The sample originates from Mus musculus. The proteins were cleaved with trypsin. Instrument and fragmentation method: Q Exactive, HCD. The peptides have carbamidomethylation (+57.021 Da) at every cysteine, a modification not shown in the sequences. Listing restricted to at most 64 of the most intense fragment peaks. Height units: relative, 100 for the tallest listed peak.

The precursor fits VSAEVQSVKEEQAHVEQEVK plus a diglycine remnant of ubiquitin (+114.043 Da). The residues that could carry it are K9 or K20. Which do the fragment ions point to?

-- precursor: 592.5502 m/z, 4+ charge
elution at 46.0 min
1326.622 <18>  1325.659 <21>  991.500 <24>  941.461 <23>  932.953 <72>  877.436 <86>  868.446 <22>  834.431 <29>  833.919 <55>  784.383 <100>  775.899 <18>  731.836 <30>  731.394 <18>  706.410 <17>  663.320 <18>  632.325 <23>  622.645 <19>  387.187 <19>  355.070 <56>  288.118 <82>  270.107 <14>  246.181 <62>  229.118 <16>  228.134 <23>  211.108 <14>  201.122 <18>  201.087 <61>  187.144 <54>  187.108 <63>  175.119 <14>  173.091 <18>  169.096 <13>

Result: site K9, VSAEVQSVK(+114.04)EEQAHVEQEVK. y2 at 246.181, y5 at 632.325 and y11²⁺ at 663.320: consistent with K9, not with K20.

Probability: 0.99
Ions assigned:
b2-H2O	169.096
int. AE-CO	173.091
b2	187.108
int. AE	201.087
int. EV-CO	201.122
int. EV-H2O	211.108
int. VQ	228.134
int. EV	229.118
y2	246.181
int. SAE-H2O	270.107
int. SAE	288.118
b4	387.187
y5	632.325
y11²⁺	663.320
y6	731.394
y12²⁺	784.383
y13²⁺	833.919
y7	868.446
y14²⁺	877.436
b16²⁺	932.953
y15²⁺	941.461